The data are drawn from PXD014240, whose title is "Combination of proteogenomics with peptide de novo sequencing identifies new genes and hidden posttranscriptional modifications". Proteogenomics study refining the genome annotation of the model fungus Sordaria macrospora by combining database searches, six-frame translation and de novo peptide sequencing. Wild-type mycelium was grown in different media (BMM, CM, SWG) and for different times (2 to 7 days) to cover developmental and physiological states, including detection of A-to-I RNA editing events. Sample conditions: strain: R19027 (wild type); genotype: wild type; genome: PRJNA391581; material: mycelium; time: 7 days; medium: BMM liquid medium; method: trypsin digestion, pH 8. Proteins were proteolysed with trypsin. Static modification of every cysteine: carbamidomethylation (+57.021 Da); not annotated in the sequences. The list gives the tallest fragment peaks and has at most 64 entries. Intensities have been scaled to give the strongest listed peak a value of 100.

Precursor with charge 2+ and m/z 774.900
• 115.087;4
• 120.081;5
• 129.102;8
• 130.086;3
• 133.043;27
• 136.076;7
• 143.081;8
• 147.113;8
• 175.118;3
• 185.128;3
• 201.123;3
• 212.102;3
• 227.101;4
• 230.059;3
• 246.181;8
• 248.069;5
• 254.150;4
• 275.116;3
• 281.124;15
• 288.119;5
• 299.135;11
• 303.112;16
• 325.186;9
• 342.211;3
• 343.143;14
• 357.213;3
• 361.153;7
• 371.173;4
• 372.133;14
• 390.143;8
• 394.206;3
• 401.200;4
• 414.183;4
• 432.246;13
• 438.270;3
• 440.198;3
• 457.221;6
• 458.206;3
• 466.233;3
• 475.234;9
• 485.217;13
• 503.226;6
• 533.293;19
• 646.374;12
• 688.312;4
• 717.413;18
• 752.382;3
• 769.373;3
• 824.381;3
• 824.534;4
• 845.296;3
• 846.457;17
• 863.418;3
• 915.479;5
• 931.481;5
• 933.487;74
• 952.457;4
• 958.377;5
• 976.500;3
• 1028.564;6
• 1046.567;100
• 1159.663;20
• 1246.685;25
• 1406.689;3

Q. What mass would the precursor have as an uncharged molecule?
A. Multiplying (m/z − 1.00728) by 2 gives a neutral mass of 1547.785 Da.

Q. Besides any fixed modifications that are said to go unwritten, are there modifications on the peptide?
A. No modifications to list.

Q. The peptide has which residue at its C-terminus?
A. Lysine (K).

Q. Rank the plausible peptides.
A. {"AACSILSEALTGEVK": "99%"}

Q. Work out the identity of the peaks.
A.
- y1, 147.113
- y2, 246.181
- y4, 432.246
- y5, 533.293
- y6, 646.374
- y7, 717.413
- y8, 846.457
- y9, 933.487
- y10, 1046.567
- y11, 1159.663
- y12, 1246.685
- b2, 143.081
- b3, 303.112
- b4, 390.143
- b5, 503.226
- y1-H2O, 129.102
- y1-NH3, 130.086
- y3-H2O, 357.213
- y9-H2O, 915.479
- y10-H2O, 1028.564
- b4-H2O, 372.133
- b5-H2O, 485.217
- a2, 115.087
- a3, 275.116
- a5, 475.234
- internal AL, 185.128
- internal SI, 201.123
- internal CS-H2O, 230.059
- internal CS, 248.069
- internal SEA, 288.119
- internal CSI-H2O, 343.143
- internal CSI, 361.153
- internal LSEA, 401.200
- C(cam) immonium, 133.043

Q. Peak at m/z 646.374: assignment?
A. m/z 646.374 is labelled y6, which refers to the last 6 residues (LTGEVK), charge 1+.